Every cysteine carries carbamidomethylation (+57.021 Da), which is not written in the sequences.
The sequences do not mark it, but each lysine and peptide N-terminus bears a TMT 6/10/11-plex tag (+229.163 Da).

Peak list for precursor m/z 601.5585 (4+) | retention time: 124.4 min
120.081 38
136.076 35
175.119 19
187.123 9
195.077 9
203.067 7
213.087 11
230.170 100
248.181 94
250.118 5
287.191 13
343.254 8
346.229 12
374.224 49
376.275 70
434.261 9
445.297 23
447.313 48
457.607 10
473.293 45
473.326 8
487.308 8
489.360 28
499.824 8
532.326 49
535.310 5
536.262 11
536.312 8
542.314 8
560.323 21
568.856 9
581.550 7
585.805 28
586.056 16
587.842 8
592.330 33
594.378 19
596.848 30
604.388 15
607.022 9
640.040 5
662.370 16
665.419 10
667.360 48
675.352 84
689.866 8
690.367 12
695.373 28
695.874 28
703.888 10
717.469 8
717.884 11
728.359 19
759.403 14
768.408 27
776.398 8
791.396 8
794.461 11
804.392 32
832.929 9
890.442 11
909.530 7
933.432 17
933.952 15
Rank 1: GSVSDEEM[Oxidation]MELREAFAK
Probability correct: 85%
Lower-ranked matches: GSVSDEEMM[Oxidation]ELREAFAK [5%]
The doubt is over which residue is modified.
Modified residues: oxidation on M8
Formula: C96[13C]8H169N23[15N]2O35S2
Share of listed intensity explained: 52%
Bonds covered: 15 of 16
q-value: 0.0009
Protein match: Plastin-2 (LCP1, P13796)
Protein positions: 4-20
Stretches of unproven order: L11-R12
Fragment annotation under the best match: 120.081 imm. F, 203.067 internal SD, 230.170 whole tag, 287.191 b1, 346.229 a2, 374.224 b2, 376.275 y1, 445.297 a3, 447.313 y2, 473.293 b3, 532.326 y7++, 542.314 b4-H2O, 560.323 b4, 587.842 y8-H2O++, 594.378 y3, 596.848 y8++, 662.370 y9++, 665.419 y4, 675.352 b5, 776.398 a6, 791.396 y11-H2O++, 794.461 y5, 804.392 b6, 933.432 b7

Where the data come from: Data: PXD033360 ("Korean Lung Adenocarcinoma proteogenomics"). Species sampled: Homo sapiens. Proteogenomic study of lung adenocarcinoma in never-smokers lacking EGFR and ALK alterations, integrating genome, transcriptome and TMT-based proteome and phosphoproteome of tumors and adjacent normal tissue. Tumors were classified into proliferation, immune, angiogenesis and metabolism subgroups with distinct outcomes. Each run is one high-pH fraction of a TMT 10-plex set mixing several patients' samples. Recorded for this sample: material: lung tissue; clinical group: never-smoker lung adenocarcinoma without EGFR or ALK alteration; extract: tryptic peptides, high-pH reversed-phase fraction, global proteome; fraction: 4. The protease here was trypsin. Which instrument and fragmentation? Q Exactive and HCD.